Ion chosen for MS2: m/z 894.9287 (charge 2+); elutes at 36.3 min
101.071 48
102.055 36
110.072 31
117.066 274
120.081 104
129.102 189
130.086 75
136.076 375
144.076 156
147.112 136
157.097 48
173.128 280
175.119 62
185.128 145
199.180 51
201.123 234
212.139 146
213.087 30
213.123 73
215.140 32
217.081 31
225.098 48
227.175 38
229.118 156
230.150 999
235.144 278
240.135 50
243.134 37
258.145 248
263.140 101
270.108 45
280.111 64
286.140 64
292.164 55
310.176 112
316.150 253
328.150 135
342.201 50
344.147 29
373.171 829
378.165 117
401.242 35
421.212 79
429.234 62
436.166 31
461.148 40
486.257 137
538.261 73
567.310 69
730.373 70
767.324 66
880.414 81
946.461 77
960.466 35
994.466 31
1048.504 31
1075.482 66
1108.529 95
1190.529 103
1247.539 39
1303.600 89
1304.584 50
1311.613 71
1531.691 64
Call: (cam)-SIDLLDDTEYKEYK (0.75)
Neutral mass: 1787.843 Da
Peak annotations:
147.112  y1
310.176  y2
567.310  y4
730.373  y5
960.466  y7
1075.482  y8
538.261  y8 2+
1190.529  y9
1303.600  y10
1531.691  y12
258.145  b2
373.171  b3
486.257  b4
129.102  y1-H2O
130.086  y1-NH3
292.164  y2-H2O
421.212  y3-H2O
240.135  b2-H2O
117.066  a1
230.150  a2
199.180  LL-CO internal
201.123  ID-CO internal
217.081  DT internal
227.175  LL internal
229.118  ID internal
342.201  IDL internal
344.147  LDD internal
461.148  DDTE internal
102.055  E immonium
136.076  Y immonium

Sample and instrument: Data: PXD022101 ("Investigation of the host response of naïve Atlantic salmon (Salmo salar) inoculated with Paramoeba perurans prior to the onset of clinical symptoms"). Origin (species): Salmo salar. Serum diluted in Tris/SDS buffer, reduced with DTT, FASP clean-up, iodoacetamide alkylation, trypsin digestion, C18 StageTip desalting; 60 min C18 nanoLC gradient, Q Exactive data-dependent top-12 HCD, label-free. Sample conditions: material: blood serum. Proteins were cut into peptides with trypsin. Instrument: Q Exactive (fragmentation by HCD).